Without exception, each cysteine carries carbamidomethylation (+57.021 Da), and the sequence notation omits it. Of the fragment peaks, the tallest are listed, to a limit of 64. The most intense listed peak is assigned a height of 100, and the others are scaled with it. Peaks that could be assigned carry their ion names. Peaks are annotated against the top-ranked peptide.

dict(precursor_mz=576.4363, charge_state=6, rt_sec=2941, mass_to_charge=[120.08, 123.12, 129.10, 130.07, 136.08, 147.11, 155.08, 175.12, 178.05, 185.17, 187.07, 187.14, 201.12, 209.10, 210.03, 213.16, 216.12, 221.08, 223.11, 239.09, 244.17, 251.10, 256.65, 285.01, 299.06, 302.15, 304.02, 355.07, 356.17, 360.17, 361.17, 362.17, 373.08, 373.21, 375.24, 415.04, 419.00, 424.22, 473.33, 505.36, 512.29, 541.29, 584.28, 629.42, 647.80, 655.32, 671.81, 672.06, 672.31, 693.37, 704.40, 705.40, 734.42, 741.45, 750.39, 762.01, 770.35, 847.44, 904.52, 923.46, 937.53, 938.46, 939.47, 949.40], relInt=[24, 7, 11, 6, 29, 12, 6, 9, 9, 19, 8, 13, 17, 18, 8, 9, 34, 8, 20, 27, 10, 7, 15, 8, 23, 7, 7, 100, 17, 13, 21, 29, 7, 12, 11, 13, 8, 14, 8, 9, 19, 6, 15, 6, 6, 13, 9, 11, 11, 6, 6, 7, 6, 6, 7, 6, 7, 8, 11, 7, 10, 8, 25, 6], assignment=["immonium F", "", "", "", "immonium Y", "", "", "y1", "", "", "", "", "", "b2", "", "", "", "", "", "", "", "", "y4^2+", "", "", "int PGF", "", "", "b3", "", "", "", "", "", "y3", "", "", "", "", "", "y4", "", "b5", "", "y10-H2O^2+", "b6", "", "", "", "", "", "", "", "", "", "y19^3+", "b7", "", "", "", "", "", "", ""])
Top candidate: AHFLDADPGFVHSDGTISHHDMYDYLHLSR
ID confidence: probable, 90%
Mods: none
Formula: C154H217N43O47S
Error: +3.1 ppm
Cleavages seen: 9 of 29
Protein's organism: Homo sapiens
Precursor neutral mass: 3452.574 Da

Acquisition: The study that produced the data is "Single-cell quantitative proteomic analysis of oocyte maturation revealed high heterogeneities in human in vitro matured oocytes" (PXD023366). The sample was sourced from Homo sapiens. Conditions of this sample: material: oocyte (single cell); time: germinal vesicle stage; treatment: none (immature). The digesting enzyme was trypsin. The fragmentation method was HCD, and the measurements were made on Q Exactive HF.